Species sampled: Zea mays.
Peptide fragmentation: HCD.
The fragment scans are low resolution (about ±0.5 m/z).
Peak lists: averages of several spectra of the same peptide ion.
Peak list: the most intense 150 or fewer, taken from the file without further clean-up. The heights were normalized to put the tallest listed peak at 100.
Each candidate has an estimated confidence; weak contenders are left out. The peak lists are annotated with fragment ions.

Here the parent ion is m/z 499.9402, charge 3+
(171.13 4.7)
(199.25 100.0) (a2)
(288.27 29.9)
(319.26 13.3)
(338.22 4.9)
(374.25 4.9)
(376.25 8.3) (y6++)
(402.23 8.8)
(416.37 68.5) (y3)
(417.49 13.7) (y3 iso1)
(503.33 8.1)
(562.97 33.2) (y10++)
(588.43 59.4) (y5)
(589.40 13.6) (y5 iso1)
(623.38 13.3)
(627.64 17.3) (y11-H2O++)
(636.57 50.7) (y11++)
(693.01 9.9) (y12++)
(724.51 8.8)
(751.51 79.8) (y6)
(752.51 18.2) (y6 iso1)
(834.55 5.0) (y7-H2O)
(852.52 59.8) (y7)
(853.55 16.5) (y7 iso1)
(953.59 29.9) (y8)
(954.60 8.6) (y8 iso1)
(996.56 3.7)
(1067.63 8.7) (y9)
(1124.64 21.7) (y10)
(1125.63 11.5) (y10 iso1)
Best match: LLFGNTTYGDLRK [99%]
PTMs: none
Elemental formula: C68H108N18O20
Calculated monoisotopic mass: 1496.7987 Da
Matched intensity: 86%
Cleavages seen: 9 of 12
Source protein: Probable bifunctional methylthioribulose-1-phosphate dehydratase/enolase-phosphatase E1 (B4G0F3)
Protein positions: 425-437
Species: Zea mays
Stretches of unproven order: G9-D10, L11-K13